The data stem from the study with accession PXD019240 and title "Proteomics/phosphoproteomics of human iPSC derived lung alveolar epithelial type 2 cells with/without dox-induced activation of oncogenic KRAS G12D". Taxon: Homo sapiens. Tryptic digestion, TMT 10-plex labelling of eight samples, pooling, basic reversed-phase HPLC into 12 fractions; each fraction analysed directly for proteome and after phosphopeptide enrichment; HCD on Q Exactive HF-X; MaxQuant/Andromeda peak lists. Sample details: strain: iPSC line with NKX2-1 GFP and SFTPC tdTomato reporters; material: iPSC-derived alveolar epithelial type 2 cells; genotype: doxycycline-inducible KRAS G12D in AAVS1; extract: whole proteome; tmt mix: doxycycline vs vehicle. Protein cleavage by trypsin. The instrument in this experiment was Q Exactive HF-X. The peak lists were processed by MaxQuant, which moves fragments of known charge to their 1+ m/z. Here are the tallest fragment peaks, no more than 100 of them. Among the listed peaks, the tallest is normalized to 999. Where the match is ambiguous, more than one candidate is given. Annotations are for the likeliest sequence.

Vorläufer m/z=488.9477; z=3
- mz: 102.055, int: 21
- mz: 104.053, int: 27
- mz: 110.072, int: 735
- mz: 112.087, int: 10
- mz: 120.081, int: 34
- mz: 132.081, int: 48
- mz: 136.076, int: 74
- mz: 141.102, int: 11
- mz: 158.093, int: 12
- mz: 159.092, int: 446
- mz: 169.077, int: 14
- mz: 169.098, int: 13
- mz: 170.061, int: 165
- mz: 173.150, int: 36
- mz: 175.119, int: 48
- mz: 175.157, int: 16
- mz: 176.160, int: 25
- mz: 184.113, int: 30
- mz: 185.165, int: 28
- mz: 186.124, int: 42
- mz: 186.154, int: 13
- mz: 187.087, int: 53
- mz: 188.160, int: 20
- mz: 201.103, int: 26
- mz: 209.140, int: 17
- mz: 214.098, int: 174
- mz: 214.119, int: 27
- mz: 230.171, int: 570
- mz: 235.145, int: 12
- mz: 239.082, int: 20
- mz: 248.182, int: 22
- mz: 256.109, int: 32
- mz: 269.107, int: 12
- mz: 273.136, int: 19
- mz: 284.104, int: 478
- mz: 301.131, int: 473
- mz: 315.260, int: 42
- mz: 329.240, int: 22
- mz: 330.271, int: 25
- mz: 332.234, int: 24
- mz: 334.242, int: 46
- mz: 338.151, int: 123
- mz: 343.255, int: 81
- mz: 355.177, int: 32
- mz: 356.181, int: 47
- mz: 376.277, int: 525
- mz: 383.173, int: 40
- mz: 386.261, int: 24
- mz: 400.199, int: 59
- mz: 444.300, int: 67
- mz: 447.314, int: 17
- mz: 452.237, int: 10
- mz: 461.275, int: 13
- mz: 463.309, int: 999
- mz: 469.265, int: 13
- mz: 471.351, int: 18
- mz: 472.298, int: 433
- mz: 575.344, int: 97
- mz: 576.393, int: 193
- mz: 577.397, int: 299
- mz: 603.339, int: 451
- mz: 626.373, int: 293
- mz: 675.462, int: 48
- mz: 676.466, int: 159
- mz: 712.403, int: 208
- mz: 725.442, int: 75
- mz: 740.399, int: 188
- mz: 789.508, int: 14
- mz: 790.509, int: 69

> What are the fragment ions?
376.28 (y1), 463.31 (y2), 626.37 (y3), 725.44 (y4), 343.26 (b1), 472.30 (b2), 603.34 (b3), 740.40 (b4), 315.26 (a1), 444.30 (a2), 575.34 (a3), 712.40 (a4), 269.11 (internal MH), 400.20 (internal HVY), 102.06 (immonium E), 104.05 (immonium M), 110.07 (immonium H), 136.08 (immonium Y), 230.17 (cleaved tag)

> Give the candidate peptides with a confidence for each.
[+229.1629]-LEMHVYSK[+229.1629]
Estimated probability: 99%

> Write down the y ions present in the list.
y1, y2, y3 and y4.